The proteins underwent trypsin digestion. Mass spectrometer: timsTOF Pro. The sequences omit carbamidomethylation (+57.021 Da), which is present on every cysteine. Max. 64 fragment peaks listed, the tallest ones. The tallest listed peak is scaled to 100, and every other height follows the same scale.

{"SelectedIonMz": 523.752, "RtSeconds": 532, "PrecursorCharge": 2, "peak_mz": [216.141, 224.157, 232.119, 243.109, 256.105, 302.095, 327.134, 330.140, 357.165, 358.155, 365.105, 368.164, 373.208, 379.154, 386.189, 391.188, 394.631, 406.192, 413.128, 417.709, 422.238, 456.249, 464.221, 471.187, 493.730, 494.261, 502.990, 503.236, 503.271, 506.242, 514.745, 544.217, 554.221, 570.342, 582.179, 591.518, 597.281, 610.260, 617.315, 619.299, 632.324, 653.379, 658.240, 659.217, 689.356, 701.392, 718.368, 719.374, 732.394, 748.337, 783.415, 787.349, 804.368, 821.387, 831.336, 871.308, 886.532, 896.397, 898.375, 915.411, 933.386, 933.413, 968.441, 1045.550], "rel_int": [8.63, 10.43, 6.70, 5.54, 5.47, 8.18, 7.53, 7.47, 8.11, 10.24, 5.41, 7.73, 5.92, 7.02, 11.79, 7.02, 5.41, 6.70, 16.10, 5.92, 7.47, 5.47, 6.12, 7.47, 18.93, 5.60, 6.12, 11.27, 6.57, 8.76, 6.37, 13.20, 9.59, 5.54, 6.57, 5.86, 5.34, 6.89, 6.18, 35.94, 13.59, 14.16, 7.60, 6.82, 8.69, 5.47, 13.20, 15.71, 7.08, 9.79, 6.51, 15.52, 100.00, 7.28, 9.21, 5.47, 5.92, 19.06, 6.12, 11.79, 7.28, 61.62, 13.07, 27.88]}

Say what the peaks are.
mz,ion
632.32,y5
804.37,y7 +GD
933.41,y8 +E
544.22,b5
787.35,y7-NH3
915.41,y8-H2O
514.75,p-H2O++

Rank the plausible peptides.
LEGDELENK - 0.99